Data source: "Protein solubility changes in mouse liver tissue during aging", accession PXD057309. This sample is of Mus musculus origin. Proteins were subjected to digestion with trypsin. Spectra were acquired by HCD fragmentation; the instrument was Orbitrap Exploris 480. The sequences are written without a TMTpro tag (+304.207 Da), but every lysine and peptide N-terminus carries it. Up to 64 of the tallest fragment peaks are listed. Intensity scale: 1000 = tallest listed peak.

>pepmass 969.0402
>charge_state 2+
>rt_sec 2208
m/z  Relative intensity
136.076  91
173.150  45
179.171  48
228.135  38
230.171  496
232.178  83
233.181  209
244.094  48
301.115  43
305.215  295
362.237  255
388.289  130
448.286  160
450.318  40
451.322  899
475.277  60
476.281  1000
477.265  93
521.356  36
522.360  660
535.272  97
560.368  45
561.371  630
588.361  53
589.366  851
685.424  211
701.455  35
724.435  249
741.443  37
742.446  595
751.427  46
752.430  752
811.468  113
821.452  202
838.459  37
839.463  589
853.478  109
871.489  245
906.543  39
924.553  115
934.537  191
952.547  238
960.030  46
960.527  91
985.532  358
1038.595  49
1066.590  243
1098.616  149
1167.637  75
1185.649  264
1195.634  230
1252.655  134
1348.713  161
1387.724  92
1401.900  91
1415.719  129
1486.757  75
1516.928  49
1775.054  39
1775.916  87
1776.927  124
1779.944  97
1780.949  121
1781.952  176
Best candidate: GNIYSLNEGYAK, probability 99%
Theoretical neutral mass: 1936.0551 Da | Backbone bonds with an ion: 11 of 11
What each peak is: immonium Y 136.076, internal NI 228.135, internal NE 244.094, internal NEG 301.115, intact tag 305.215, b1 362.237, a2 448.286, y1 451.322, b2 476.281, y2 522.360, a3 561.371, b3 589.366, y3 685.424, y4-H2O 724.435, y4 742.446, b4 752.430, a5 811.468, b5-H2O 821.452, b5 839.463, y5-H2O 853.478, y5 871.489, a6 924.553, b6-H2O 934.537, b6 952.547, prec-H2O^2 960.030, prec-NH3^2 960.527, y6 985.532, a7 1038.595, b7 1066.590, y7 1098.616, y8-H2O 1167.637, y8 1185.649, b8 1195.634, b9 1252.655, y9 1348.713, a10 1387.724, b10 1415.719, b11 1486.757